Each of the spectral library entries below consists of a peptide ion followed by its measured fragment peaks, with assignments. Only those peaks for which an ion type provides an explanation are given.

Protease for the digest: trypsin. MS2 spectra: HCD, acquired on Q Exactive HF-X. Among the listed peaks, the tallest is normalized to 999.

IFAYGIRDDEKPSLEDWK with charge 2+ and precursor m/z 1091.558
120.082 89 imm. F
129.104 94 y1-H2O
136.077 55 imm. Y
147.114 81 y1
233.167 132 a2
261.163 160 b2
316.170 75 y2-NH3
332.201 140 b3
333.196 999 y2
427.225 66 int. PSLE
448.224 265 y3
542.254 147 int. PSLED
559.263 59 y4-H2O
577.269 156 y4
690.356 57 y5
777.387 65 y6
821.479 58 b7
856.433 119 y7-H2O
874.441 766 y7
925.465 669 b16++
925.964 844 y15++
936.504 156 b8
961.486 77 y16++
1002.536 161 y8
1018.505 179 b17++
1051.532 483 b9
1082.556 539 precursor-H2O++
1083.052 862 precursor-NH3++
1131.583 274 y9
1180.577 201 b10
1246.606 88 y10
1308.674 615 b11
1605.851 84 b14
1734.887 92 b15
1849.933 217 b16
Confidence in the match: near certain